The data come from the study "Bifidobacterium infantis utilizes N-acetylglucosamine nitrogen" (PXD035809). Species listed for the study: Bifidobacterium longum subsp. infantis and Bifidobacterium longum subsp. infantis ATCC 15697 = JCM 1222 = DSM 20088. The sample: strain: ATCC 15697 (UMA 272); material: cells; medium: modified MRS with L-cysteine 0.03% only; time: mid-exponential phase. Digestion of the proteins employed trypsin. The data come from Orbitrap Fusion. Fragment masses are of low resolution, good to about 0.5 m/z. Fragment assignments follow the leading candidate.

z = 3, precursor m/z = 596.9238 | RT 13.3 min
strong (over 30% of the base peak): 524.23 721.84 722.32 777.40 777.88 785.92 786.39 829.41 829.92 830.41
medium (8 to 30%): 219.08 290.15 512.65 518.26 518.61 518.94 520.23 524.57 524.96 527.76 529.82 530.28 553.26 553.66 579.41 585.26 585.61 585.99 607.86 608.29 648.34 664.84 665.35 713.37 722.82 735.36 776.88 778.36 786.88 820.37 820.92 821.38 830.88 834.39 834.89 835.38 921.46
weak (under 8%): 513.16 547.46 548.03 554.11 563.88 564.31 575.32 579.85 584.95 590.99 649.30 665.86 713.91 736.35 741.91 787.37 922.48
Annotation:
* 290.15 = y2
* 520.23 = y4
* 648.34 = y6
* 735.36 = y7
* 921.46 = y9
* 529.82 = y10++
* 579.41 = y11++
* 607.86 = y12++
* 664.84 = y13++
* 721.84 = y14++
* 785.92 = y15++
* 524.23 = y15+++
* 829.41 = y16++
* 219.08 = b2
* 575.32 = b5
* 527.76 = b10++
* 649.30 = y6 13C
* 736.35 = y7 13C
* 922.48 = y9 13C
Peptide matches:
* MSQNNGVHGESGATEDR [firm]
Modifications: none | Monoisotopic mass: 1787.7493 Da | Matched intensity: 34% | Bond coverage: 12 of 16 | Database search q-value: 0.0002 | Species: Bifidobacterium longum | Precursor neutral mass: 1787.750 Da | Residues whose order the peaks leave open: G9-E10, G12-A13, T14-E15, D16-R17